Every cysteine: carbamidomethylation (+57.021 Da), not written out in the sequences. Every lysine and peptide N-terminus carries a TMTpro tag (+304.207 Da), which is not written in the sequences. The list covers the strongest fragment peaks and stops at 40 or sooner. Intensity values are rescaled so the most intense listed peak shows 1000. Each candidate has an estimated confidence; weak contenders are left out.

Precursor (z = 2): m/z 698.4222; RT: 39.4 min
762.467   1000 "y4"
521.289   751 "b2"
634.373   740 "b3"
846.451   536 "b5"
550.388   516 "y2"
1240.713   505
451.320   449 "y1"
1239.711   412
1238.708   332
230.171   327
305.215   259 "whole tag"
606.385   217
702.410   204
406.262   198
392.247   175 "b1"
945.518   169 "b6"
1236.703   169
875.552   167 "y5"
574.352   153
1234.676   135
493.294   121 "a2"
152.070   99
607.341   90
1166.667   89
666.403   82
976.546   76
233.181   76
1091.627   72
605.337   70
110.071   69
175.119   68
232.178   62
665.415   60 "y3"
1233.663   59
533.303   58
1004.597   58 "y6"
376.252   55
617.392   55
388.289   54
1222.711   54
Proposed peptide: SELPDVK
Confidence: confident
Modified residues: only the fixed ones
Precursor error: +2.3 ppm
Share of listed intensity explained: 57%
Cleavages seen: 6 of 6
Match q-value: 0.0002
Protein match: Intermembrane lipid transfer protein VPS13A (VPS13A, Q96RL7)
Residues: 686-692
Species: Homo sapiens
Precursor neutral mass: 1394.830 Da

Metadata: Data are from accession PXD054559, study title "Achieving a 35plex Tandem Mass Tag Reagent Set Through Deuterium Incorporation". Sample species: Homo sapiens. Sample details: material: cells. Proteins were digested with trypsin. Frag. method: HCD.